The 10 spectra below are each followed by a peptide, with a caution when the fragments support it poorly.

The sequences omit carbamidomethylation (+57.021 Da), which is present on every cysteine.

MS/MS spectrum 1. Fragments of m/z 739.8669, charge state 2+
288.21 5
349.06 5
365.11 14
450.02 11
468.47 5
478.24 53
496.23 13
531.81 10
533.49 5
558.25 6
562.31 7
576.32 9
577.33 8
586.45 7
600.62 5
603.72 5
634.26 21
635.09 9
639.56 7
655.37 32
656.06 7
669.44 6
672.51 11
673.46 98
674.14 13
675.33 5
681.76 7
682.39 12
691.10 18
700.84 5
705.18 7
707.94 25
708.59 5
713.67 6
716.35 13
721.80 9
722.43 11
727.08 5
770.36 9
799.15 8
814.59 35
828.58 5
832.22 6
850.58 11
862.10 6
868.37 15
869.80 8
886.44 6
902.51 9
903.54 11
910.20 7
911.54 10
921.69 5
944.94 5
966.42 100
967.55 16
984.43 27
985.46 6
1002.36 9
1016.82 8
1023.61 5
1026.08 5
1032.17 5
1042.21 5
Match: no confident match

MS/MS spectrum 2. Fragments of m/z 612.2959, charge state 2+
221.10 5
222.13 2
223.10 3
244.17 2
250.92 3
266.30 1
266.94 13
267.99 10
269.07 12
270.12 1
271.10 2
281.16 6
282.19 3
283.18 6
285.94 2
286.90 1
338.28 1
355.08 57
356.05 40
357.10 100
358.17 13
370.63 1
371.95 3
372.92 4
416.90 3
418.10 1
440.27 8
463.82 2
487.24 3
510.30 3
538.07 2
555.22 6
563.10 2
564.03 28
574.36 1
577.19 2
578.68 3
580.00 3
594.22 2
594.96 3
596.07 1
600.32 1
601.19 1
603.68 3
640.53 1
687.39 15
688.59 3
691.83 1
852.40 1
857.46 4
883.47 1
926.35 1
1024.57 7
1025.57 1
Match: unidentified

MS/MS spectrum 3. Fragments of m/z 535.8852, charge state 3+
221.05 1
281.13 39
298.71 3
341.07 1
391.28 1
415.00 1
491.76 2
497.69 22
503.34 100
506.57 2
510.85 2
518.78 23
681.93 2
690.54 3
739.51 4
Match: KDGNNS(+79.97)EDDEFKK
How sure: likely
Runners-up: -
Ion assignments:
739.51 y12++
690.54 y12-H3PO4++
503.34 prec-H3PO4+++

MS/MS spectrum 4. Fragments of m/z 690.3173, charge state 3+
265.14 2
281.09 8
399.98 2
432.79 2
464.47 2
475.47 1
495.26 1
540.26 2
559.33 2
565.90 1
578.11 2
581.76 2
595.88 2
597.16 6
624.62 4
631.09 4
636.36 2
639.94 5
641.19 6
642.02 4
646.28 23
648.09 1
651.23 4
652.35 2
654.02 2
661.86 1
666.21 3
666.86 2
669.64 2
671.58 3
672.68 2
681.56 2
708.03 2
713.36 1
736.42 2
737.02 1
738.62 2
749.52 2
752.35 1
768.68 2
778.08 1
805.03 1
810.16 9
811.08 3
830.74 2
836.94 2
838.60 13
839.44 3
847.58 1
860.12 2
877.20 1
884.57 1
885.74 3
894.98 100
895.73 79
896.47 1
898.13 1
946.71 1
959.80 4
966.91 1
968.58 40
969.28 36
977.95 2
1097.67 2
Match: KKDEPAEESDGDLGFGLFD
How sure: very likely
Runners-up: -
Calculated mass: 2067.9273 Da
Explained intensity: 46%
Ion assignments:
281.09 y2 +FD
399.98 b7++
464.47 b8++ +E
736.42 b14++
810.16 b15++ +F
838.60 b16++ +G
894.98 b17++ +L
968.58 b18++ +F
646.28 b18+++

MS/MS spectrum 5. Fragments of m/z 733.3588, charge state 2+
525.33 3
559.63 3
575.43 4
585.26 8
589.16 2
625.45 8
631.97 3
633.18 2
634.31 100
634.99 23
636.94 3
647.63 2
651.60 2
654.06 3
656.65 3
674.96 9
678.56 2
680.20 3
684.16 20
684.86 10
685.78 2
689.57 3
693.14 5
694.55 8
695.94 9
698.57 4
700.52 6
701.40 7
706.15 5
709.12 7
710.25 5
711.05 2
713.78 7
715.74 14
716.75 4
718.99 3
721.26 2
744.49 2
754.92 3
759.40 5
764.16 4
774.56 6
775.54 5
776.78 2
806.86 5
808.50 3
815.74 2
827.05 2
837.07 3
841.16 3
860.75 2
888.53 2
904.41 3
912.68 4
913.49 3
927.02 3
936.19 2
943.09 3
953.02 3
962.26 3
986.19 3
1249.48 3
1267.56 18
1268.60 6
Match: unidentified

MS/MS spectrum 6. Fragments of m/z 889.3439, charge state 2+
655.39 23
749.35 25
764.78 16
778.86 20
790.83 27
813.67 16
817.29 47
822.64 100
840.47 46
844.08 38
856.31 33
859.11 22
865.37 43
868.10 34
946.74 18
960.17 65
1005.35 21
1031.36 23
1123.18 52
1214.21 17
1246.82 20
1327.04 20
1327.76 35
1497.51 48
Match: no confident match

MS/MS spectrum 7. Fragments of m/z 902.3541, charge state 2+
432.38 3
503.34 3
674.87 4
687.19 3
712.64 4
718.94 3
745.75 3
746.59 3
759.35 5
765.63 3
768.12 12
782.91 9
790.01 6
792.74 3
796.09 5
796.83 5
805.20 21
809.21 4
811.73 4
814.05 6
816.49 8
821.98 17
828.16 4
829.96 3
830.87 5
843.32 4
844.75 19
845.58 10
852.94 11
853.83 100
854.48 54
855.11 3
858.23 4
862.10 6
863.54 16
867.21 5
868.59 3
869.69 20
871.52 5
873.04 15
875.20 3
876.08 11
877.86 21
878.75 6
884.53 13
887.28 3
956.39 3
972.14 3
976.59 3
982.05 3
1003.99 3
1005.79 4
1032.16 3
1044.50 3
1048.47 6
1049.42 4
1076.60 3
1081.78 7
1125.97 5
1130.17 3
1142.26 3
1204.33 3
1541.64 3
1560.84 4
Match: no confident match

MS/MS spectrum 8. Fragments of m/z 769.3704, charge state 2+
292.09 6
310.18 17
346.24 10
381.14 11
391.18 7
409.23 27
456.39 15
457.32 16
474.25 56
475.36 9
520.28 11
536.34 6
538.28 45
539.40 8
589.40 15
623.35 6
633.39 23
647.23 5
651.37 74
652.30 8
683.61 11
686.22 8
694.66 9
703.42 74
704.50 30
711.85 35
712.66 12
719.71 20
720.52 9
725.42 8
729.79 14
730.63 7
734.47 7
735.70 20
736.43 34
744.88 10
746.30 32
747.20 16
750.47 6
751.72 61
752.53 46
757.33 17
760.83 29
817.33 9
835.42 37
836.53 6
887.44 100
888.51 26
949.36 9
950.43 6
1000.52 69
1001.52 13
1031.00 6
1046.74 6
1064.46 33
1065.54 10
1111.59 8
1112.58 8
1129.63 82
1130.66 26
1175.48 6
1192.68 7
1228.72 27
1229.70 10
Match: no peptide assigned

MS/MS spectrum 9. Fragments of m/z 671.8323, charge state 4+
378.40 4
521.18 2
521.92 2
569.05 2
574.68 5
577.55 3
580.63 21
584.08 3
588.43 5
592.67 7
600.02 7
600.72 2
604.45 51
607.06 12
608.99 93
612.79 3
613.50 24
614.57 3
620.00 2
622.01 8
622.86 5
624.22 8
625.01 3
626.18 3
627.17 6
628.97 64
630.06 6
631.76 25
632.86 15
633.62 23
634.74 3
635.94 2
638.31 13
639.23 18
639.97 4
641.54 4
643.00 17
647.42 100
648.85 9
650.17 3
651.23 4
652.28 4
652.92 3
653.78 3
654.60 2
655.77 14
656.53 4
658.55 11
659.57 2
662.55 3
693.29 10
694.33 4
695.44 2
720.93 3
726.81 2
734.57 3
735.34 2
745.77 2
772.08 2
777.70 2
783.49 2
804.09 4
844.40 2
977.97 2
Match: not identified

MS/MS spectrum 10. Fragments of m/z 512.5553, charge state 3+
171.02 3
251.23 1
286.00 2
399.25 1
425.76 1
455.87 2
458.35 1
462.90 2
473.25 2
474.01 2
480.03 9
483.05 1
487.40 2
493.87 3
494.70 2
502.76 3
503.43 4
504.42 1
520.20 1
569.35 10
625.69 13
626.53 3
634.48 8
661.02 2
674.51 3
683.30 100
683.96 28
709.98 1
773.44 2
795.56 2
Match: unassigned

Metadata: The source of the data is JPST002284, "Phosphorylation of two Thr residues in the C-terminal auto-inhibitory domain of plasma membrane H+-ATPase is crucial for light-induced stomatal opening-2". Species: Arabidopsis thaliana. Phosphoproteome analysis of Arabidopsis guard cell protoplasts from wild type and phot1-5 phot2-1 mutant, kept under red light with or without a blue light pulse. The aim is to find which H+-ATPase sites are phosphorylated in response to blue light in a phototropin-dependent way. The peptides result from digestion with trypsin. The instrument in this experiment was LTQ Orbitrap. Expect fragment mass errors of up to 0.5 m/z.